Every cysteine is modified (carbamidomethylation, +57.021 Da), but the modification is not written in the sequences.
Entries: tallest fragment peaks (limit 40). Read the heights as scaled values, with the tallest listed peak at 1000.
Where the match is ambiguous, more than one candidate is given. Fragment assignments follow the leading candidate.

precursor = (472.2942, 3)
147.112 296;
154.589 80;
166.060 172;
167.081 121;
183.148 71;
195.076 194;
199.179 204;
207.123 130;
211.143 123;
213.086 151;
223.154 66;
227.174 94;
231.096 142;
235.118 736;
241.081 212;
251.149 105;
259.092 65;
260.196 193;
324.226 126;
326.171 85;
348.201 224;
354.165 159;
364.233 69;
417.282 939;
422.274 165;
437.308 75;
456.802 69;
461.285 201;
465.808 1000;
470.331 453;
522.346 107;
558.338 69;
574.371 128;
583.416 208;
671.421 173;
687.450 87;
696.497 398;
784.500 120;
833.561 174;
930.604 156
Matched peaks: 147.112 = y1+, 183.148 = int(LP-CO), 199.179 = int(LL-CO), 207.123 = int(PH-CO), 211.143 = int(LP), 223.154 = int(HL-CO), 227.174 = int(LL), 231.096 = a2+, 235.118 = int(PH), 241.081 = b2-H2O+, 251.149 = int(HL), 259.092 = b2+, 260.196 = y2+, 324.226 = int(LLP), 348.201 = int(LPH), 354.165 = b3-H2O+, 364.233 = int(HLL), 417.282 = y7++, 437.308 = int(LLPL), 461.285 = int(LLPH), 465.808 = y8++, 470.331 = y4+, 522.346 = y9++, 558.338 = int(PHLLP), 583.416 = y5+, 671.421 = int(PHLLPL), 696.497 = y6+, 833.561 = y7+, 930.604 = y8+
Sequence: EELLPHLLPLLK
How sure: 0.99
Mods: none
Elemental formula: C68H115N15O17
Calculated mass: 1413.8595 Da
Intensity explained: 84%
Backbone bonds with an ion: 9 of 11
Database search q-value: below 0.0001
Protein match: Transportin-2 (TNPO2, O14787)
Taxon: Homo sapiens
Precursor neutral mass: 1413.861 Da
Order taken from the database: P9-L10

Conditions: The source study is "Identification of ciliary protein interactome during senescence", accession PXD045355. The sample was sourced from Homo sapiens. Experimental condition: strain: RPTEC/TERT1; material: renal proximal tubular epithelial cells; genotype: APEX2 only; extract: streptavidin enrichment of biotinylated proteins. Enzyme used for proteolysis: trypsin. Spectra were acquired on Q Exactive.